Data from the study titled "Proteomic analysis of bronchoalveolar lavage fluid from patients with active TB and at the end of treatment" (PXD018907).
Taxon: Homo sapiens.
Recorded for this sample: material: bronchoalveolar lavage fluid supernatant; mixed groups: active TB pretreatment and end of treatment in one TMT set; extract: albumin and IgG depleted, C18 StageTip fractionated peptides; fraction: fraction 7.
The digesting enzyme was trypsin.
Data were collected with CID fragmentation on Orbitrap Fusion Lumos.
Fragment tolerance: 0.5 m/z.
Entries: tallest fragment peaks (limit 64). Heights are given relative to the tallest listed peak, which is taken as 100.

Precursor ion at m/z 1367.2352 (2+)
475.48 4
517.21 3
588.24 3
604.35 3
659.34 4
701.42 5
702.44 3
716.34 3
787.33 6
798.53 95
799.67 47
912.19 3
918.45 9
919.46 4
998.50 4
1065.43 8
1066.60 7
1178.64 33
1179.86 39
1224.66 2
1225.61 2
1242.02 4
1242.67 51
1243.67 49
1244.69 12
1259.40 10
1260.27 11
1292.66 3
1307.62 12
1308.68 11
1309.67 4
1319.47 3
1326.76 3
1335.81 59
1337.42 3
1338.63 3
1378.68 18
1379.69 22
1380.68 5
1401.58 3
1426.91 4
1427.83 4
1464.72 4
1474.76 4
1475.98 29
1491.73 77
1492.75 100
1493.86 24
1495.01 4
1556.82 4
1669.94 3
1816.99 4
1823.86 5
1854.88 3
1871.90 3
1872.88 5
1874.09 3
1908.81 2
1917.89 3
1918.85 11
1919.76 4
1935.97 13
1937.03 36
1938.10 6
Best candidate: (+229.16)-GTEAAGAMFLEAIPM(+15.99)SIPPEVK(+229.16)
Estimated confidence: confident
Elemental formula: C117[13C]8H203N25[15N]2O36S2
Mass error: +0.9 ppm
Share of listed intensity explained: 53%
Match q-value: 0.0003
Protein's organism: Homo sapiens
Fragment matches:
ion	m/z
y2	475.48
b3	517.21
b4	588.24
y3	604.35
b5	659.34
y4	701.42
y4 isotope	702.44
b6	716.34
b7	787.33
y5	798.53
y5 isotope	799.67
b8	918.45
b8 isotope	919.46
y7	998.50
b9	1065.43
b9 isotope	1066.60
b10	1178.64
y9-H2O	1224.66
y9-NH3	1225.61
y9	1242.67
y9 isotope	1243.67
b11	1307.62
b11 isotope	1308.68
b12	1378.68
y11	1426.91
y11 isotope	1427.83
b13-NH3	1474.76
b13	1491.73
b17-H2O	1917.89
b17	1935.97